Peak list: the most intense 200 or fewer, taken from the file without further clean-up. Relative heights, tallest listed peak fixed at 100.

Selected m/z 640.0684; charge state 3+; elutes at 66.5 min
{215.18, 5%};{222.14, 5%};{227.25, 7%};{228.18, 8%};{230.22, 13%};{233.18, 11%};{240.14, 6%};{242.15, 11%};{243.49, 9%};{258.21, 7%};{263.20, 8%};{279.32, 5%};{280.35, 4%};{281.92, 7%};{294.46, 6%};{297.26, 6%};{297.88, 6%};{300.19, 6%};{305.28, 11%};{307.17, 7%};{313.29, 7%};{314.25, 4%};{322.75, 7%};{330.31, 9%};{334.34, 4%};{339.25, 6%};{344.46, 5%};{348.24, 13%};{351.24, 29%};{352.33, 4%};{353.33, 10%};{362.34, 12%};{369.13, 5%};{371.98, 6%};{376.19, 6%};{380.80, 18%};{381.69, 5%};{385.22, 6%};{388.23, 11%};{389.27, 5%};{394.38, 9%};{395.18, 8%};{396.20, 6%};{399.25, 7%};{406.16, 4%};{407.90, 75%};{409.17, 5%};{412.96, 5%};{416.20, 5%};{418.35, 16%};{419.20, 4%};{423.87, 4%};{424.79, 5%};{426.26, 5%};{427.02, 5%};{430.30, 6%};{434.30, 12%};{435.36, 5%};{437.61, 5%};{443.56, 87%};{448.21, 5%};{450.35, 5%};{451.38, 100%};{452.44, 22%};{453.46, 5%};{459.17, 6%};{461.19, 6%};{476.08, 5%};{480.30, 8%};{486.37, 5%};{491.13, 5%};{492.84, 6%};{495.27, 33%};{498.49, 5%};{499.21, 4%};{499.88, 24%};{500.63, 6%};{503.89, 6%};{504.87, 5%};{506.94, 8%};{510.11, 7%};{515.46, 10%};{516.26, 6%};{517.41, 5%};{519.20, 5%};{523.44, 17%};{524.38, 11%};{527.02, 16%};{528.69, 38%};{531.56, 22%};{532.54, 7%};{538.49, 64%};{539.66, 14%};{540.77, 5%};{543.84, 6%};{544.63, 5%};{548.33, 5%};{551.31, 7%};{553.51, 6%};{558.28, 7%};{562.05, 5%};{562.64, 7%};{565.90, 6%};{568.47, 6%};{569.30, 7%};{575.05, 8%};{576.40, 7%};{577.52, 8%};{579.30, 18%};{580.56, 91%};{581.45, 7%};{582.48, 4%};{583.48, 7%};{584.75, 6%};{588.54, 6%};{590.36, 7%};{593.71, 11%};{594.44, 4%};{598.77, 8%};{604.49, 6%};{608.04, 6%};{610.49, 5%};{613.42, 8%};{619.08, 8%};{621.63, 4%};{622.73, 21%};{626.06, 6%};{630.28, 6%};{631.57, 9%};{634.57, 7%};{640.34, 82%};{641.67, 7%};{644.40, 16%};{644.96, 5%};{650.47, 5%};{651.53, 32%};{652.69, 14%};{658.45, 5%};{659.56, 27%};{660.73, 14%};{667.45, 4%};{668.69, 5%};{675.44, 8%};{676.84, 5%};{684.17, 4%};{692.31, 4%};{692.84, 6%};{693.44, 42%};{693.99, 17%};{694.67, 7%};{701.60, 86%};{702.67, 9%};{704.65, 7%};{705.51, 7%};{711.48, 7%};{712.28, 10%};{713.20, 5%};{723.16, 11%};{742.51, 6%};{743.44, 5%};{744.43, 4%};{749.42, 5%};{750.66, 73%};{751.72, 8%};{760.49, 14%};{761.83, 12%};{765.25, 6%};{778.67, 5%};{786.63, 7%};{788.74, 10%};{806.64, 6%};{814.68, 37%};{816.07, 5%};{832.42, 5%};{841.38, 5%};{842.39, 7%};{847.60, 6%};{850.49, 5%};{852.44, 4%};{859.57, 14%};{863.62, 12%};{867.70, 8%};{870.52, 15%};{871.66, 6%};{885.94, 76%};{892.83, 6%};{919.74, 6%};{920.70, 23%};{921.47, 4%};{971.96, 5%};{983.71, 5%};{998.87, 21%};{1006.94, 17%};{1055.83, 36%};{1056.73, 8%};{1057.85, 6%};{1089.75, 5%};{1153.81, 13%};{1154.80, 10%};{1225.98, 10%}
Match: [TMTpro]-PIEGLALGLGLEK[TMTpro] (99%)
Mods: a TMTpro tag on the N-terminus and a TMTpro tag on K13
Molecular formula: C76[13C]14H154N16[15N]4O24
Calculated monoisotopic mass: 1917.1796 Da
Source protein: Voltage-dependent R-type calcium channel subunit alpha-1E (Cacna1e, Q61290)
Protein's organism: Mus musculus
Observed mass: 1917.183 Da
Assignments: 451.38 y1 +K[TMTpro], 580.56 y2 +E, 750.66 y4 +GL, 863.62 y5 +L, 920.70 y6 +G, 515.46 b2 +[TMTpro]-PI, 701.60 b4 +EG, 814.68 b5 +L, 407.90 b5^2+, 443.56 b6^2+ +A, 998.87 b7 +L, 1055.83 b8 +G, 528.69 b8^2+, 1225.98 b10 +LG, 452.44 y1 iso1, 581.45 y2 iso1, 751.72 y4 iso1, 1056.73 b8 iso1

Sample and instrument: organism=Mus musculus. Recorded for this sample: material: cerebellum; tmt mix: wild type and Fmr1 knockout. Proteins were proteolysed with trypsin. The fragmentation method was HCD, and the measurements were made on Orbitrap Eclipse. Fragment m/z values are accurate only to about 0.5.